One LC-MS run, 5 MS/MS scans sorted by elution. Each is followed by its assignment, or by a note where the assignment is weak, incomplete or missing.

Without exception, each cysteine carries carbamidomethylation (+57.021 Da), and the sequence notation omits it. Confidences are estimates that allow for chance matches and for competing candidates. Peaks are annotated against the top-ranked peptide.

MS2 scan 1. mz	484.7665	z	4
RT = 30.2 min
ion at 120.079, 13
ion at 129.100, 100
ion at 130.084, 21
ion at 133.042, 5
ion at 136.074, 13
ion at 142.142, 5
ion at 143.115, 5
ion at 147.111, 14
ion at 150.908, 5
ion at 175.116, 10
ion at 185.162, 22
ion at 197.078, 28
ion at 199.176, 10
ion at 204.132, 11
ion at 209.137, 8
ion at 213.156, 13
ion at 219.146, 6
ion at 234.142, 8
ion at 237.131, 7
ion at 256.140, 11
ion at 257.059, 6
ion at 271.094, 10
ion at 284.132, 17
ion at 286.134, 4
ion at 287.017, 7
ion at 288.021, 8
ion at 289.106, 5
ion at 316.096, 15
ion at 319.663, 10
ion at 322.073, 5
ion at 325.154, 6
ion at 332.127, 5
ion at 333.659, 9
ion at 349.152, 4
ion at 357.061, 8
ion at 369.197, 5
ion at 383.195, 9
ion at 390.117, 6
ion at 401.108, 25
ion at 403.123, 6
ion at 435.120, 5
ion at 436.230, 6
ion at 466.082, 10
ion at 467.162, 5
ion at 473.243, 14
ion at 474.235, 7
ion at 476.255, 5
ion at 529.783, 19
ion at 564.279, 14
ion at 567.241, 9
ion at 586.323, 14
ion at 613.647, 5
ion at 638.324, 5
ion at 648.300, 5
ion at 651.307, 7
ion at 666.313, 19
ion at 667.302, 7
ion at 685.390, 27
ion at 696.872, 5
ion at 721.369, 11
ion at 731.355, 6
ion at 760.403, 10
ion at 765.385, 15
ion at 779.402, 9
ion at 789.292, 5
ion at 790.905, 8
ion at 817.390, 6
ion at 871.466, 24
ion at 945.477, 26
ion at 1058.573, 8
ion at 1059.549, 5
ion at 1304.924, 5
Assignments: 147.111 y1 | 234.142 y2 | 760.403 y6 | 945.477 y8 | 473.243 y8++ | 1058.573 y9 | 529.783 y9++ | 586.323 y10++ | 666.313 b6 | 333.659 b6++ | 765.385 b7 | 383.195 b7++ | 129.100 y1-H2O | 130.084 y1-NH3 | 648.300 b6-H2O | 133.042 imm C(cam)
Possible sequences:
- VKEGDHVIIGQCRPLSK [90%]

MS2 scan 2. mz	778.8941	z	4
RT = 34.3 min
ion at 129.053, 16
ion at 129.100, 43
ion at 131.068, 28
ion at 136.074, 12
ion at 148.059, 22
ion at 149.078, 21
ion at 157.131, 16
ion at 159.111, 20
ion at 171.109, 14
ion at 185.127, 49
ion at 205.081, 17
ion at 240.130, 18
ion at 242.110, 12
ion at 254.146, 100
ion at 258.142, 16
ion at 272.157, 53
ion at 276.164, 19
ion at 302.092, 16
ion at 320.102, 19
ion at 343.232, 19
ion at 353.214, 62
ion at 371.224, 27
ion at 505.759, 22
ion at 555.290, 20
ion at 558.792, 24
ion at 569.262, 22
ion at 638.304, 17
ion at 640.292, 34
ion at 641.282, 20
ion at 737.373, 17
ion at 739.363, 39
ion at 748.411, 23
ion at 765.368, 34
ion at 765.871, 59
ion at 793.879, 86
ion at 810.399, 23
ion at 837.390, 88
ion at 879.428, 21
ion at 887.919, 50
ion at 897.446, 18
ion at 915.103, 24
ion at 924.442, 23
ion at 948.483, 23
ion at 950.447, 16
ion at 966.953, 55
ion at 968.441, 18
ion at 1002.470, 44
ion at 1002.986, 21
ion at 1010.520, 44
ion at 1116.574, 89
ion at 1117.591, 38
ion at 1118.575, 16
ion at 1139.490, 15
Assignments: 748.411 y6 | 948.483 y8 | 1116.574 y10 | 558.792 y10++ | 765.368 y17++ | 793.879 y18++ | 837.390 y19++ | 887.919 y20++ | 966.953 y22++ | 1002.470 y23++ | 185.127 b2 | 272.157 b3 | 371.224 b4 | 1010.520 b13 | 129.100 y1-H2O | 258.142 y2-H2O | 254.146 b3-H2O | 353.214 b4-H2O | 157.131 a2 | 343.232 a4 | 171.109 internal VA | 240.130 internal APA | 242.110 internal PSG | 765.871 y17++ iso1
Possible sequences:
- LASVPSGGGGGVAVASATSGGGGGGGAPAAESKKEEK [90%]

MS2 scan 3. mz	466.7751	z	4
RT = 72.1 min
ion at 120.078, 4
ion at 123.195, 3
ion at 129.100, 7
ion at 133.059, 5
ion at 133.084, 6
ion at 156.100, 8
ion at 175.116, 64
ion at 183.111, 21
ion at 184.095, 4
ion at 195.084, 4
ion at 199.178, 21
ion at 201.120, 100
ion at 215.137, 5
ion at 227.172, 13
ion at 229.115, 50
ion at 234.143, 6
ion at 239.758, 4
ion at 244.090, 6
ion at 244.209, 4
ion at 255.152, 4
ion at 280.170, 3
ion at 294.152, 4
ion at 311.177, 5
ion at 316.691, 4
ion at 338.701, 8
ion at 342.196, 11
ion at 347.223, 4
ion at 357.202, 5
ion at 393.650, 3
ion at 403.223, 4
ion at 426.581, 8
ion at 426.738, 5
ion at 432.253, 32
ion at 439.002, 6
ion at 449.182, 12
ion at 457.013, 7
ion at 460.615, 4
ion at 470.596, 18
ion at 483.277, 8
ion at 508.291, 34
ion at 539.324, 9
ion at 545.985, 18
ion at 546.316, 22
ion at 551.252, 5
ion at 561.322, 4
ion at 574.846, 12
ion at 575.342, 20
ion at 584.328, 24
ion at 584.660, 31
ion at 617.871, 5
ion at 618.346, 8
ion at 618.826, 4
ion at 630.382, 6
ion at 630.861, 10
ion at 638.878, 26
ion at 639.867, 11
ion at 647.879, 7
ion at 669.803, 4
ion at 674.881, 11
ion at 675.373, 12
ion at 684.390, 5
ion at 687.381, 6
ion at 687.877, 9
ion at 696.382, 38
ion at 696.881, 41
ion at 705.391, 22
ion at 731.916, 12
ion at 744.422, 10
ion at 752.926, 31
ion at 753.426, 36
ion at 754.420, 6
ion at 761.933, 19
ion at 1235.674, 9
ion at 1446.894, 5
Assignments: 175.116 y1 | 403.223 y3 | 357.202 y6++ | 647.879 y11++ | 432.253 y11+++ | 705.391 y12++ | 470.596 y12+++ | 761.933 y13++ | 508.291 y13+++ | 545.985 y14+++ | 584.328 y15+++ | 229.115 b2 | 342.196 b3 | 426.738 y7-NH3++ | 483.277 y8-NH3++ | 539.324 y9-H2O++ | 574.846 y10-H2O++ | 575.342 y10-NH3++ | 638.878 y11-H2O++ | 696.382 y12-H2O++ | 696.881 y12-NH3++ | 752.926 y13-H2O++ | 753.426 y13-NH3++ | 201.120 a2 | 199.178 internal IL-CO | 227.172 internal IL | 244.090 internal DQ | 311.177 internal RPG | 546.316 y14+++ iso1 | 584.660 y15+++ iso1
Possible sequences:
- IDILDQALLRPGRIDR [99%]

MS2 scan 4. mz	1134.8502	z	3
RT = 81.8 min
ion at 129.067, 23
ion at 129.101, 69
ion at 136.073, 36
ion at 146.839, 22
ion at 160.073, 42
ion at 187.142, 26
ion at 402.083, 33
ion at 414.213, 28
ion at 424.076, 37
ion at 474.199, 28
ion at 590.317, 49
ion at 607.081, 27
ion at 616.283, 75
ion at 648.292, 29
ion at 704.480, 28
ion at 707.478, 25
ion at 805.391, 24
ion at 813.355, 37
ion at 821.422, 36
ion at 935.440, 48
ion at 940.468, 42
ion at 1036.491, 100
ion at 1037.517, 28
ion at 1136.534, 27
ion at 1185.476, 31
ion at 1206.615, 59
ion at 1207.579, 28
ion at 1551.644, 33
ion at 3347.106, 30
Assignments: 590.317 y5 | 935.440 y8 | 1036.491 y9 | 1206.615 y11 | 414.213 b3 | 616.283 b5 | 940.468 b8 | 1551.644 b13 | 136.073 imm Y
Possible sequences:
- IHYMAPNIYCCGAGTAADTEAVTDMVSSQLR [60%]
- something unlisted [40%]

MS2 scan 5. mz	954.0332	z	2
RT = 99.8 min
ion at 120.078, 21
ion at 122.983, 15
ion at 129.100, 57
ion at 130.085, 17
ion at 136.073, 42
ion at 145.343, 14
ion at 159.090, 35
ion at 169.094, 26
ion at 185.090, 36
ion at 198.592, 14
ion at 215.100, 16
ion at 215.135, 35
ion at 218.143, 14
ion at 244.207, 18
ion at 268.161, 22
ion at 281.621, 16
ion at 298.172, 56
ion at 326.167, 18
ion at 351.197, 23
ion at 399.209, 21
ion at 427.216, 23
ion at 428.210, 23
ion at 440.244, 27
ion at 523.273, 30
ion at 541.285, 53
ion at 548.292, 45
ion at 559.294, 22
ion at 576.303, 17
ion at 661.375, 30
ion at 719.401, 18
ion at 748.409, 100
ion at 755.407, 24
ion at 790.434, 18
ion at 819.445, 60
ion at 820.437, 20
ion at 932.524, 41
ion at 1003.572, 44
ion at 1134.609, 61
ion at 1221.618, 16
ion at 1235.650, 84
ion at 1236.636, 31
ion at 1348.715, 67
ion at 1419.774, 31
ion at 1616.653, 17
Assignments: 218.143 y2 | 548.292 y6 | 661.375 y7 | 748.409 y8 | 819.445 y9 | 932.524 y10 | 1003.572 y11 | 1134.609 y12 | 1235.650 y13 | 1348.715 y14 | 1419.774 y15 | 129.100 y1-H2O | 130.085 y1-NH3 | 559.294 y12-NH3++ | 185.090 b2-H2O | 298.172 b3-H2O | 541.285 b6-H2O | 755.407 b8-H2O | 215.135 internal TL
Possible sequences:
- TTLTAALTMALASIGSSVAK [90%]

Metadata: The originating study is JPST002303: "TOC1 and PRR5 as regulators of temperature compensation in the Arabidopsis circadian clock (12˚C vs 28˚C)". Source organism: Arabidopsis thaliana. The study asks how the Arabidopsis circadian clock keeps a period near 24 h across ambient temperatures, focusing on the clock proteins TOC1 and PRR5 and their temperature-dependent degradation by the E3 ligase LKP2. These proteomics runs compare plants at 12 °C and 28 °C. Proteins were cut into peptides with trypsin. Instrument and fragmentation method: Orbitrap Exploris 480, HCD.